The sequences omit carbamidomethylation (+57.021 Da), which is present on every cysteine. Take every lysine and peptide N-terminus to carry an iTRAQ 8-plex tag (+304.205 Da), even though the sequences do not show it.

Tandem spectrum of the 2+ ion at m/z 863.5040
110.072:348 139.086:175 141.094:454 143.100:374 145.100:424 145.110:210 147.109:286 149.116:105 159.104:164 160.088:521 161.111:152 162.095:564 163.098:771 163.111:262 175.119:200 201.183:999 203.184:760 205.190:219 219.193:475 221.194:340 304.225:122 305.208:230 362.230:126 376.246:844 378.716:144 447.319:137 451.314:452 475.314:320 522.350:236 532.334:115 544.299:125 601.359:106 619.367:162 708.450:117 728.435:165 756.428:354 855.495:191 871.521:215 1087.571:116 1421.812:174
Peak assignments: 110.07 [imm(H)] | 305.21 [intact tag] | 376.25 [b_1] | 378.72 [b_5(2+)] | 447.32 [a_2] | 451.31 [y_1] | 475.31 [b_2] | 522.35 [y_2] | 532.33 [b_3] | 544.30 [b_8-18(2+)] | 601.36 [b_4-18] | 619.37 [b_4] | 708.45 [y_4] | 756.43 [b_5] | 855.50 [b_6] | 871.52 [y_5] | 1087.57 [b_8-18]
Candidate peptides:
* AVGSHVYSVAK: firm
Elemental formula: C64[13C]14H128N20[15N]2O21; Calculated monoisotopic mass: 1725.0035 Da; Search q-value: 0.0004; Protein match: Phosphoglucomutase-like protein 5 (PGM5, Q15124); Position in protein: 465-475; Precursor neutral mass: 1724.993 Da; Order not shown by the fragments: S8-V9

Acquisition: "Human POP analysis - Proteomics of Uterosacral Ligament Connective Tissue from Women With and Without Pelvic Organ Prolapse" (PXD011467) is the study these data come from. The sample was taken from Homo sapiens. The sample: material: uterosacral ligament connective tissue. The proteins had been digested by trypsin. The data come from Q Exactive.